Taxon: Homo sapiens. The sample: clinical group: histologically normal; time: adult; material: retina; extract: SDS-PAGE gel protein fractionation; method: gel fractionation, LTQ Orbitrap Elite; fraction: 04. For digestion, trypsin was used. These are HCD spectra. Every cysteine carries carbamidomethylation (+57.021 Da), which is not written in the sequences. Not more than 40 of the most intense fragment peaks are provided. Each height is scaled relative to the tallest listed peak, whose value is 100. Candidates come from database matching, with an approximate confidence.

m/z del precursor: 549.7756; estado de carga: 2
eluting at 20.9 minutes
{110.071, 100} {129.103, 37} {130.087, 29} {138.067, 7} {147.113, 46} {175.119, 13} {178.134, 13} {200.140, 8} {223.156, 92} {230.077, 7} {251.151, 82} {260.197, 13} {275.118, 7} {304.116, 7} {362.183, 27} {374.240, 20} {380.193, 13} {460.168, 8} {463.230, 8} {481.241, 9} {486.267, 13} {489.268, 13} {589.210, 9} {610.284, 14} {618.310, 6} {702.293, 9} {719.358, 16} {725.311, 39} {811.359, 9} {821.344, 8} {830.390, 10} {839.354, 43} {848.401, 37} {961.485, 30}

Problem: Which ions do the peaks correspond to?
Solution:
ion	m/z
immonium H	110.071
a2	223.156
b2	251.151
y1	147.113
b7	839.354
b6	725.311
y7	848.401
y1-H2O	129.103
y8	961.485
y1-NH3	130.087
b3-H2O	362.183
y3	374.240
y6	719.358
b5	610.284
y2	260.197
b3	380.193
y4	489.268
y7-H2O	830.390
a7	811.359
b4	481.241
b4-H2O	463.230
b7-H2O	821.344
internal-TEDN	460.168
internal-DN	230.077
y5	618.310

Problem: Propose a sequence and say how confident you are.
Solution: HLETEDNIK
Match confidence: confident

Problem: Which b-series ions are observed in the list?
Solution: b2, b3, b4, b5, b6 and b7.

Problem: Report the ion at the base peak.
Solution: The signal at m/z 110.071 corresponds to immonium H, namely the immonium ion of histidine.

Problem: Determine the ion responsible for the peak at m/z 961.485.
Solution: The peak at m/z 961.485 is y8: the last 8 residues (LETEDNIK), charge 1+.

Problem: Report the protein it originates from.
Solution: Retinal-specific phospholipid-transporting ATPase ABCA4 (ABCA4, P78363), residues 1608 to 1616.